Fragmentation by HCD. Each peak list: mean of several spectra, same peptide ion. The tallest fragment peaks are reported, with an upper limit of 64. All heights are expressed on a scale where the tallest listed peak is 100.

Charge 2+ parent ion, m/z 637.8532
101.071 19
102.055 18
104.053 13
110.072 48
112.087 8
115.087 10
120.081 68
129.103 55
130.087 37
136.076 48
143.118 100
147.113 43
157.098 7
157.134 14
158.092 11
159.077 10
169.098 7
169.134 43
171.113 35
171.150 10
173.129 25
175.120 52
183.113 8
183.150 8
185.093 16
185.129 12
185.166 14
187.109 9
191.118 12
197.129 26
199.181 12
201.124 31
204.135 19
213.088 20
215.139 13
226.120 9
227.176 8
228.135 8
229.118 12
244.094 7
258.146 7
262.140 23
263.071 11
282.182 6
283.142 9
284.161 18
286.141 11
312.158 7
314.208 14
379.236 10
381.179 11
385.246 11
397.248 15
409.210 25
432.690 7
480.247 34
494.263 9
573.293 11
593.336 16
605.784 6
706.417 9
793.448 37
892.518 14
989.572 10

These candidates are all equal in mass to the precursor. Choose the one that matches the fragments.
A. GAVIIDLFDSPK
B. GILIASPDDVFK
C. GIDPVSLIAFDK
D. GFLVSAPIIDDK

C

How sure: high, 99%
Ion assignments: 143.118 [a2], 120.081 [imm(F)], 129.103 [y1-H2O], 147.113 [y1], 130.087 [y1-NH3], 793.448 [y7], 171.113 [b2], 480.247 [y4], 409.210 [y3], 262.140 [y2], 284.161 [internal-PVS], 593.336 [y5], 397.248 [internal-PVSL], 892.518 [y8], 314.208 [internal-SLI], 286.141 [b3], 385.246 [internal-SLIA], 989.572 [y9], 706.417 [y6], 258.146 [a3], 312.158 [internal-DPV]